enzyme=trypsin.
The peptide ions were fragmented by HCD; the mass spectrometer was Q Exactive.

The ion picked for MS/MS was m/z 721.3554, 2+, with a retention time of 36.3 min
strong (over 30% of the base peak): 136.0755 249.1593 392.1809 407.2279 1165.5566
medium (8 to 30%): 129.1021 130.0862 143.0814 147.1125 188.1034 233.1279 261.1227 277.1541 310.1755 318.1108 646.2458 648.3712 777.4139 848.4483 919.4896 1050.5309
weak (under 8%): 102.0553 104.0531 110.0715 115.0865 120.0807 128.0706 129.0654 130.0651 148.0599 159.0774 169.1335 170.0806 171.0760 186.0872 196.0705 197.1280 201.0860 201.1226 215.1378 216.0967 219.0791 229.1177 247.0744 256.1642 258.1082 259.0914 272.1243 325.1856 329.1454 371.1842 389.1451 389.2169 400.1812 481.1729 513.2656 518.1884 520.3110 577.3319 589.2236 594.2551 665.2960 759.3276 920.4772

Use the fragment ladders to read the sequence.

The 2+ precursor at m/z 721.3554 corresponds to a neutral mass of 1440.696 Da.

The y series is read from the C-terminus and starts from water plus a proton (19.018):
y1 147.1125: +128.0947 = K
y2 310.1755: +163.0630 = Y
y3 407.2279: +97.0524 = P
y4 520.3110: +113.0831 = L/I
y5 577.3319: +57.0209 = G
y6 648.3712: +71.0393 = A
y7 777.4139: +129.0427 = E
y8 848.4483: +71.0344 = A
y9 919.4896: +71.0413 = A
y10 1050.5309: +131.0413 = M
y11 1165.5566: +115.0257 = D
MH+ minus the last y ion: 276.15 = maybe L/I + Y; order not shown

b series, read from the N-terminus, beginning at a proton (1.007):
b2 277.1541: +276.1468 = maybe L/I + Y; order not shown
b3 392.1809: +115.0268 = D
b5 594.2551: +202.0742 = maybe A + M, or D + S; order not shown
b6 665.2960: +71.0409 = A

Partial sequence: [276.1468]DMAAEAGLPYK. I and L are not distinguished.

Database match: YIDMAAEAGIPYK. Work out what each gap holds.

276.1468: YI, 276.147 by calculation
Total: 1440.696 Da calculated, 1440.696 Da from the precursor.

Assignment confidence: confident
Assignments: E immonium 102.06 | M immonium 104.05 | int AA-CO 115.09 | int AG 129.07 | y1-H2O+ 129.10 | y1-NH3+ 130.09 | Y immonium 136.08 | int AA 143.08 | y1+ 147.11 | int AE 201.09 | int ID-CO 201.12 | int DM-CO 219.08 | int ID 229.12 | int PY-CO 233.13 | int DM 247.07 | a2+ 249.16 | int EAG 258.11 | int PY 261.12 | int AAE 272.12 | b2+ 277.15 | y2+ 310.18 | int DMA 318.11 | int AEAG 329.15 | int DMAA 389.15 | y3-H2O+ 389.22 | b3+ 392.18 | y3+ 407.23 | y4+ 520.31 | y5+ 577.33 | b5+ 594.26 | y6+ 648.37 | b6+ 665.30 | y7+ 777.41 | y8+ 848.45 | y9+ 919.49 | y10+ 1050.53 | y11+ 1165.56